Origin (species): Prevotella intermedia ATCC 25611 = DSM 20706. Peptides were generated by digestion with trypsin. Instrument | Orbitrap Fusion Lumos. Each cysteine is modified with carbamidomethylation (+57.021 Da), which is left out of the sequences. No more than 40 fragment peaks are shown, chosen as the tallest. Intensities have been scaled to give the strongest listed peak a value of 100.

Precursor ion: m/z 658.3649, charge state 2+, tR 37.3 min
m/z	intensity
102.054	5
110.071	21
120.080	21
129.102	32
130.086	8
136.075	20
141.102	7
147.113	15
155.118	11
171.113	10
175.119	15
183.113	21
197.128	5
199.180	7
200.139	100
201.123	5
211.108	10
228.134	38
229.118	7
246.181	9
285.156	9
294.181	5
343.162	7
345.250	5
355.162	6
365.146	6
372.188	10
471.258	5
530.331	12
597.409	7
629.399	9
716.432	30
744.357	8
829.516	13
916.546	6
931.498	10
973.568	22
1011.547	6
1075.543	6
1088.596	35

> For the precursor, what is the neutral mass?
M = (m/z − 1.00728) × 2 = 1314.715 Da.

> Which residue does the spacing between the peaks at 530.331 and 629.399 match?
Between the peaks lies a gap of 99.068, matching valine (V), for which the residue mass is 99.068.

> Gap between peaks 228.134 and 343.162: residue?
For a gap of 115.028, the match is aspartate (D), with residue mass 115.027.

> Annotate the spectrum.
y1: 147.113
y2: 246.181
y3: 345.250
y5: 530.331
y6: 629.399
y7: 716.432
y8: 829.516
y9: 916.546
y10: 973.568
y11: 1088.596
b2: 228.134
b3: 343.162
y1-H2O: 129.102
y1-NH3: 130.086
b2-NH3: 211.108
a2: 200.139
int. AV: 171.113
int. SI-H2O: 183.113
int. SI: 201.123
int. LD: 229.118
int. VNA: 285.156
int. SVNA: 372.188

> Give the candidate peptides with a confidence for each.
  NLDGSISVNAVVK (prob. 0.99)